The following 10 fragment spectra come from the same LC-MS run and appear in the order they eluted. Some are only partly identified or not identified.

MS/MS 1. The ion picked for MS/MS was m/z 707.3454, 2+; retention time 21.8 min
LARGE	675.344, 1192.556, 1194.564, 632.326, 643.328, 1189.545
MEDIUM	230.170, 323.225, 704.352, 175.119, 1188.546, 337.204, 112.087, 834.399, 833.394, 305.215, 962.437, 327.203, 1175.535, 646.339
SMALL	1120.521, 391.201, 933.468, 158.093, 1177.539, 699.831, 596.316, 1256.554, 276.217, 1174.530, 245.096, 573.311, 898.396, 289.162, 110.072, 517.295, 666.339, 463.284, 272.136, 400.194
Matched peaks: 175.119 is y1 | 289.162 is y3 | 573.311 is y6 | 704.352 is y7 | 833.394 is y8 | 962.437 is y9 | 898.396 is b5 | 158.093 is y1-17 | 272.136 is y3-17 | 400.194 is y4-17 | 517.295 is b2-64 | 646.339 is b3-64 | 834.399 is b5-64 | 933.468 is b6-64 | 675.344 is p-64^2+ | 112.087 is imm(R-17) | 305.215 is intact tag
Putative peptide: (+304.21)-M(+15.99)EEMGVQGGR
Confidence in the match: highly likely
Chemical formula: C50[13C]7H97N15[15N]2O20S2 | Explained intensity: 45% | Protein: Protein CASC3 (CASC3, O15234) | Position in protein: 509-518 | Protein's organism: Homo sapiens | Order taken from the database: V6-Q7

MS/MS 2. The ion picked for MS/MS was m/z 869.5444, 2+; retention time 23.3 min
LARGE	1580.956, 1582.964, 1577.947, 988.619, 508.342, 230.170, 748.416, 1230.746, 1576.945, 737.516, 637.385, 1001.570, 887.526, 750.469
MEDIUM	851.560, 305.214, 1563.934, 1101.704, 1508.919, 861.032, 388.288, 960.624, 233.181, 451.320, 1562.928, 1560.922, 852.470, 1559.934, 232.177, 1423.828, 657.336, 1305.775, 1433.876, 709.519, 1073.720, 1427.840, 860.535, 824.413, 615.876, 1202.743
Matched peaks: 451.320 is y1 | 508.342 is y2 | 637.385 is y3 | 750.469 is y4 | 887.526 is y5 | 1001.570 is y6 | 737.516 is b1 | 851.560 is b2 | 988.619 is b3 | 1101.704 is b4 | 1230.746 is b5 | 615.876 is b5^2+ | 709.519 is a1 | 960.624 is a3 | 1202.743 is a5 | 860.535 is p-18^2+ | 861.032 is p-17^2+ | 305.214 is intact tag
Putative peptide: (+304.21)-K(+304.21)NHLEGK(+304.21)
Confidence in the match: almost certain
Chemical formula: C59[13C]21H135N15[15N]6O20 | Explained intensity: 40% | Protein: Bifunctional phosphoribosylaminoimidazole carboxylase/phosphoribosylaminoimidazole succinocarboxamide synthetase (PAICS, P22234) | Position in protein: 47-53 | Protein's organism: Homo sapiens | Order taken from the database: none

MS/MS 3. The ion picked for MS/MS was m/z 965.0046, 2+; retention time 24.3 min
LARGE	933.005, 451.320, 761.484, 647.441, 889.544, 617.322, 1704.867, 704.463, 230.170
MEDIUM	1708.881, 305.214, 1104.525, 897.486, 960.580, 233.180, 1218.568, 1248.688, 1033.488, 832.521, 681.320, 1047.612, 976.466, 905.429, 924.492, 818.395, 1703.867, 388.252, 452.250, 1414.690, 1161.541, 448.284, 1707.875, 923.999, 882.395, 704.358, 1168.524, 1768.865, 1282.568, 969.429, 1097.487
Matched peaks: 451.320 is y1 | 647.441 is y3 | 704.463 is y4 | 761.484 is y5 | 832.521 is y6 | 889.544 is y7 | 960.580 is y8 | 1047.612 is y9 | 1248.688 is y11 | 452.250 is b1 | 681.320 is b3 | 882.395 is b5 | 969.429 is b6 | 1097.487 is b8 | 1168.524 is b9 | 1282.568 is b11 | 617.322 is b3-64 | 704.358 is b4-64 | 818.395 is b5-64 | 905.429 is b6-64 | 976.466 is b7-64 | 1033.488 is b8-64 | 1104.525 is b9-64 | 1161.541 is b10-64 | 1218.568 is b11-64 | 1414.690 is b13-64 | 933.005 is p-64^2+ | 305.214 is intact tag
Putative peptide: (+304.21)-M(+15.99)NDSNSAGAGGPVK(+304.21)
Confidence in the match: almost certain
Chemical formula: C67[13C]14H135N19[15N]4O28S | Explained intensity: 78% | Protein: Ras-related protein Rab-8B (RAB8B, Q92930) | Position in protein: 177-190 | Protein's organism: Homo sapiens | Order taken from the database: N2-D3, S4-N5, P12-V13

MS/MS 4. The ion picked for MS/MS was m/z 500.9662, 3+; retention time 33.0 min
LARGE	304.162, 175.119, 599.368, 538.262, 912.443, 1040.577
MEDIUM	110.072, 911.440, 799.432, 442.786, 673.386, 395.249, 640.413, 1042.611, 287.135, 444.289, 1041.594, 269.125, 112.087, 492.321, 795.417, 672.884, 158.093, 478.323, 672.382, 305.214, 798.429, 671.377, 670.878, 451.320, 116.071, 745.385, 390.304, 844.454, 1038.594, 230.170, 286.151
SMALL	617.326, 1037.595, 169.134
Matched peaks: 175.119 is y1 | 304.162 is y2 | 617.326 is y5 | 745.385 is y6 | 844.454 is y7 | 1040.577 is y9 | 442.786 is b5^2+ | 492.321 is b6^2+ | 599.368 is b8^2+ | 158.093 is y1-17 | 286.151 is y2-18 | 287.135 is y2-17 | 640.413 is b3-17 | 112.087 is imm(R-17) | 305.214 is intact tag
Putative peptide: (+304.21)-RPVVQVVDER
Confidence in the match: almost certain
Chemical formula: C59[13C]7H114N18[15N]2O19 | Explained intensity: 54% | Protein: Kinesin-like protein KIF18B (KIF18B, Q86Y91) | Position in protein: 27-36 | Protein's organism: Homo sapiens | Order taken from the database: P2-V3, V7-D8

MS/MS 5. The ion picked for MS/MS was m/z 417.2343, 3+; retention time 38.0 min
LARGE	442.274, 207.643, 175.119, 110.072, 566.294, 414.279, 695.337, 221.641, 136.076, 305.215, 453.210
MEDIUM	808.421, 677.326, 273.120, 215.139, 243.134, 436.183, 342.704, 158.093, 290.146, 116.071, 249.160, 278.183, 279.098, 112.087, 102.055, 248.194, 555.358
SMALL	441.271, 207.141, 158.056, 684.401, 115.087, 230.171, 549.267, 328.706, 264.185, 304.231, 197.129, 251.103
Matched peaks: 175.119 is y1 | 290.146 is y2 | 453.210 is y3 | 566.294 is y4 | 695.337 is y5 | 808.421 is y6 | 442.274 is b1 | 221.641 is b1^2+ | 555.358 is b2 | 278.183 is b2^2+ | 684.401 is b3 | 342.704 is b3^2+ | 158.093 is y1-17 | 273.120 is y2-17 | 436.183 is y3-17 | 549.267 is y4-17 | 677.326 is y5-18 | 414.279 is a1 | 215.139 is int LE-28 | 243.134 is int LE | 251.103 is int YD-28 | 279.098 is int YD | 102.055 is imm(E) | 110.072 is imm(H) | 112.087 is imm(R-17) | 136.076 is imm(Y) | 305.215 is intact tag
Putative peptide: (+304.21)-HLELYDR
Confidence in the match: almost certain
Chemical formula: C50[13C]7H89N13[15N]2O16 | Explained intensity: 82% | Protein: U3 small nucleolar RNA-associated protein 15 homolog (UTP15, Q8TED0) | Position in protein: 360-366 | Protein's organism: Homo sapiens | Order taken from the database: none

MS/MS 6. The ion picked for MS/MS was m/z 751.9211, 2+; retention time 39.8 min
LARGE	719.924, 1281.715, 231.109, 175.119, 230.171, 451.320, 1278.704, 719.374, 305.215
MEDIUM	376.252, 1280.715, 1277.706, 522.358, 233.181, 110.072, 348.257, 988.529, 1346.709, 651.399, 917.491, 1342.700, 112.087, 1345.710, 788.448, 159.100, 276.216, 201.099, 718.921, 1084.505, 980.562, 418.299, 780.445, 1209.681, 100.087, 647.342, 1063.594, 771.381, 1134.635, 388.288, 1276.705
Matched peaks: 451.320 is y1 | 522.358 is y2 | 651.399 is y3 | 780.445 is y4 | 980.562 is y6 | 376.252 is b1 | 1063.594 is y7-64 | 788.448 is b5-64 | 917.491 is b6-64 | 988.529 is b7-64 | 348.257 is a1 | 719.924 is p-64^2+ | 305.215 is intact tag
Putative peptide: (+304.21)-AM(+15.99)SLEEAK(+304.21)
Confidence in the match: almost certain
Chemical formula: C52[13C]14H113N11[15N]4O21S | Explained intensity: 41% | Order taken from the database: S3-L4

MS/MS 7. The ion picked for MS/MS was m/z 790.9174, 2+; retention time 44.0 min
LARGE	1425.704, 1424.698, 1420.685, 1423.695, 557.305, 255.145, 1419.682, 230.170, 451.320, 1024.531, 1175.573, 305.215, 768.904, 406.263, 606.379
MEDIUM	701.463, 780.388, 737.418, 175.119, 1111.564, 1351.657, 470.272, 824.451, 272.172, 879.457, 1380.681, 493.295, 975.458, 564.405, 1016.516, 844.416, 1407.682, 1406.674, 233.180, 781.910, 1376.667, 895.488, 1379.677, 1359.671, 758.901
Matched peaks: 175.119 is y1 | 272.172 is y2 | 470.272 is y4 | 557.305 is y5 | 844.416 is y8 | 975.458 is y9 | 1175.573 is y11 | 406.263 is b1 | 493.295 is b2 | 606.379 is b3 | 737.418 is b4 | 824.451 is b5 | 895.488 is b6 | 1024.531 is b7 | 1111.564 is b8 | 255.145 is y2-17 | 781.910 is p-18^2+ | 305.215 is intact tag
Putative peptide: (+304.21)-TSLMSAESPTPR
Confidence in the match: almost certain
Chemical formula: C60[13C]7H114N16[15N]2O23S | Explained intensity: 36% | Protein: Presenilin-2 (PSEN2, P49810) | Position in protein: 18-29 | Protein's organism: Homo sapiens | Order taken from the database: P9-T10

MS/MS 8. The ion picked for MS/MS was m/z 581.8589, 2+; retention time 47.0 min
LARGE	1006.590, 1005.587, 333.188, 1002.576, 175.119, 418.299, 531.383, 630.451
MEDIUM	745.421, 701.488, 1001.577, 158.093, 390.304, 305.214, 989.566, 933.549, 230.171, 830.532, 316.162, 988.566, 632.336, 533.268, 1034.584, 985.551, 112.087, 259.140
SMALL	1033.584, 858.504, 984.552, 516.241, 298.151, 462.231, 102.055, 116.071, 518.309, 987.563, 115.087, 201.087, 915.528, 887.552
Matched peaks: 175.119 is y1 | 333.188 is y3 | 462.231 is y4 | 533.268 is y5 | 632.336 is y6 | 745.421 is y7 | 418.299 is b1 | 531.383 is b2 | 630.451 is b3 | 701.488 is b4 | 830.532 is b5 | 887.552 is b6 | 158.093 is y1-17 | 259.140 is y2-17 | 316.162 is y3-17 | 516.241 is y5-17 | 390.304 is a1 | 201.087 is int AE | 102.055 is imm(E) | 112.087 is imm(R-17) | 305.214 is intact tag
Putative peptide: (+304.21)-ILVAEGTR
Confidence in the match: almost certain
Chemical formula: C45[13C]7H92N12[15N]2O15 | Explained intensity: 49% | Protein: Dihydrolipoyllysine-residue acetyltransferase component of pyruvate dehydrogenase complex, mitochondrial (DLAT, P10515) | Position in protein: 148-155 | Protein's organism: Homo sapiens | Order taken from the database: none

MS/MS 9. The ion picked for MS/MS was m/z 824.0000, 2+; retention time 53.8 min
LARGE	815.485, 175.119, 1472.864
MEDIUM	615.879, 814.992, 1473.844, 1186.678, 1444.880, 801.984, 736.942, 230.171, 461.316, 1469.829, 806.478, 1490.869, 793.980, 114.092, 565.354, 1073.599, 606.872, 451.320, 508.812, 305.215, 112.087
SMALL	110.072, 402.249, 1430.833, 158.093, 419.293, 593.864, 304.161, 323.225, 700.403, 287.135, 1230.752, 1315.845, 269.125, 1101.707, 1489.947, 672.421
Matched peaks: 175.119 is y1 | 304.161 is y2 | 1073.599 is y9 | 1186.678 is y10 | 461.316 is b1 | 508.812 is b6^2+ | 565.354 is b7^2+ | 1230.752 is b8 | 615.879 is b8^2+ | 672.421 is b9^2+ | 1472.864 is b10 | 736.942 is b10^2+ | 158.093 is y1-17 | 287.135 is y2-17 | 700.403 is y6-18 | 606.872 is b8-18^2+ | 1444.880 is a10 | 814.992 is p-18^2+ | 815.485 is p-17^2+ | 112.087 is imm(R-17) | 305.215 is intact tag
Putative peptide: (+304.21)-RLIQNSITIER
Confidence in the match: about even
Other contenders: (+304.21)-RLIQNSLTIER, about even
Leucine and isoleucine cannot be told apart here.

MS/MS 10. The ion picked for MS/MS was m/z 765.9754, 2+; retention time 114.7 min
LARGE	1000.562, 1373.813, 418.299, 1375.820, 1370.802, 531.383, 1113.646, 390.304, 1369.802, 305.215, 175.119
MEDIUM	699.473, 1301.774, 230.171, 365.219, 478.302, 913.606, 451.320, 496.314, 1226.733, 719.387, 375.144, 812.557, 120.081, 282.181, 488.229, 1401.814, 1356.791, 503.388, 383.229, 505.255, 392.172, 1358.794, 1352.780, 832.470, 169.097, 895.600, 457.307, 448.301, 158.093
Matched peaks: 175.119 is y1 | 392.172 is y3 | 505.255 is y4 | 719.387 is y6 | 832.470 is y7 | 1000.562 is y9 | 1113.646 is y10 | 418.299 is b1 | 531.383 is b2 | 699.473 is b4 | 812.557 is b5 | 913.606 is b6 | 158.093 is y1-17 | 375.144 is y3-17 | 488.229 is y4-17 | 895.600 is b6-18 | 390.304 is a1 | 503.388 is a2 | 169.097 is int PA | 282.181 is int LPA | 383.229 is int PAIT | 496.314 is int PAITI | 305.215 is intact tag
Putative peptide: (+304.21)-LLPAITILGC(+57.02)R
Confidence in the match: almost certain
Chemical formula: C63[13C]7H124N16[15N]2O17S | Explained intensity: 56% | Protein: Mannose-1-phosphate guanylyltransferase regulatory subunit alpha (GMPPA, Q96IJ6) | Position in protein: 380-390 | Protein's organism: Homo sapiens | Order taken from the database: P3-A4, G9-C10

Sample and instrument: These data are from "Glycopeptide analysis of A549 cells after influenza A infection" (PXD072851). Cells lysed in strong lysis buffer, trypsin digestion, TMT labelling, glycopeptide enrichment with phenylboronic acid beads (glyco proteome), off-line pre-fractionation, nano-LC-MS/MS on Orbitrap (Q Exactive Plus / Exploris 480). Peptides were generated by digestion with trypsin. Fragment ions were generated by HCD.